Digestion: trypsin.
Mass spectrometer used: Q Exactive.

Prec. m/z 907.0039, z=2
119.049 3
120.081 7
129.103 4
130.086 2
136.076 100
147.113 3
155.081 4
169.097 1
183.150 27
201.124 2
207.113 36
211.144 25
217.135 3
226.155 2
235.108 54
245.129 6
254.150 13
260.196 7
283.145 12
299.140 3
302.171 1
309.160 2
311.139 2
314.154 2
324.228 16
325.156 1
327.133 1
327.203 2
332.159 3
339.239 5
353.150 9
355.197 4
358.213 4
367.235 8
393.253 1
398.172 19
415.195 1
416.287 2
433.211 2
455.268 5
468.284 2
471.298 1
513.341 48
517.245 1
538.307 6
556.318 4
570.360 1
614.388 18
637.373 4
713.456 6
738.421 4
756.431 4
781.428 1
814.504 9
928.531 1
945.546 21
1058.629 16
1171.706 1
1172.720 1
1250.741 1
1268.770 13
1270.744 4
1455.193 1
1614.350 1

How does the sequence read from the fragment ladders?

For the precursor at m/z 907.0039 in charge state 2+, the neutral mass is 1811.993 Da.

y ladder from the C-terminus, baseline water + proton = 19.018:
y1 147.113: +128.095 = K
y2 260.196: +113.083 = L/I
y? 416.287: +156.091 = a gap (could be R, or G + V, in either order)
y? 513.341: +97.054 = P
y? 614.388: +101.047 = T
y? 713.456: +99.068 = V
y? 814.504: +101.048 = T
y? 945.546: +131.042 = M
y? 1058.629: +113.083 = L/I
y? 1171.706: +113.077 = L/I
y? 1268.770: +97.064 = P
Gap from the last y ion to MH+: 544.23 = an open gap

For the b series, read from the N-terminus and start from a proton (1.007):
b2 235.108: +234.101 = a gap (could be A + Y, or F + S, or H + P, in either order)
b3 398.172: +163.064 = Y

From b 398.172, y 1268.770 and the neutral mass: 147.07 = F

That gives [234.101]YFPLLMTVTP[156.091]LK; these steps do not settle the rest. Read L as L or I.

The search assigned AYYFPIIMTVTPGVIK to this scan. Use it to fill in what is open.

AY accounts for the 234.101 gap (calc. 234.100).
GV accounts for the 156.091 gap (calc. 156.090).
Its calculated mass is 1811.990 Da, and the precursor gives 1811.993.

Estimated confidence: very high
Peak annotations: 120.081: immonium F | 129.103: y1-H2O | 130.086: y1-NH3 | 136.076: immonium Y | 147.113: y1 | 155.081: internal-PG | 183.150: internal-PI-CO | 201.124: internal-TV | 207.113: a2 | 211.144: internal-PI | 217.135: internal-FP-CO | 235.108: b2 | 245.129: internal-FP | 254.150: internal-PGV | 260.196: y2 | 283.145: internal-YF-CO | 299.140: internal-YY-CO | 302.171: internal-TVT | 311.139: internal-YF | 324.228: internal-PII | 327.133: internal-YY | 355.197: internal-VTPG | 358.213: internal-FPI | 367.235: internal-PGVI | 398.172: b3 | 416.287: y4 | 433.211: internal-MTVT | 455.268: internal-PIIM | 471.298: internal-FPII | 513.341: y5 | 556.318: internal-PIIMT | 614.388: y6 | 713.456: y7 | 814.504: y8 | 945.546: y9 | 1058.629: y10 | 1171.706: y11 | 1172.720: y11 isotope | 1268.770: y12